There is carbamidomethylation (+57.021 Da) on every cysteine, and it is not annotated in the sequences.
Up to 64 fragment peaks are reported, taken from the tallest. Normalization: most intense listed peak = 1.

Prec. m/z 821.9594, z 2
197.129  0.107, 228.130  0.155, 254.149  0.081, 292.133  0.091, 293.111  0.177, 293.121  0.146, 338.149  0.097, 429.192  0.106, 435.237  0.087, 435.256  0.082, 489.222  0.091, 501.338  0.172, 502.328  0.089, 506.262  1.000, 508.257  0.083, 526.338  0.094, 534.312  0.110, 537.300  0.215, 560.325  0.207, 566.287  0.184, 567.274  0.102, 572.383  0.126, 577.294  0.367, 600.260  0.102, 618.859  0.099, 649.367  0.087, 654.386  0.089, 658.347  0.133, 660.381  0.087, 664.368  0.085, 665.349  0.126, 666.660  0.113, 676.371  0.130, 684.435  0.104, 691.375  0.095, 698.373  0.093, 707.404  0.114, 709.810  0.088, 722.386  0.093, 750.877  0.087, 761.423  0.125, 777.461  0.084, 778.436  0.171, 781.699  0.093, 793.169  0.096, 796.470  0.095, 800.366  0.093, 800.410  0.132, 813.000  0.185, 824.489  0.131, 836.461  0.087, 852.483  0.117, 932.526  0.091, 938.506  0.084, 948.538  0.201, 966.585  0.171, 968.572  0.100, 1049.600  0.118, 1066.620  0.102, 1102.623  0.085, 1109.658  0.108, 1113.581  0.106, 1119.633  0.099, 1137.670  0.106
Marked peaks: 293.111: y2-NH3 | 506.262: y4 | 566.287: b6-NH3 | 577.294: y5 | 664.368: b7-H2O | 665.349: b7-NH3 | 777.461: b8-H2O | 778.436: b8-NH3 | 852.483: b9 | 948.538: b10-NH3 | 1049.600: b11-NH3 | 1066.620: b11 | 1109.658: a12 | 1119.633: b12-H2O | 1137.670: b12
Match: QLGNLGVLGITAPVQY [low, 60%]
Observed mass: 1641.904 Da

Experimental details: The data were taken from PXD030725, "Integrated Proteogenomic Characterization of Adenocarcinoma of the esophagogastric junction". Sampled organism(s): Homo sapiens. The sample: material: esophagogastric junction tissue. Digestion was done with trypsin. Which instrument? autoflex.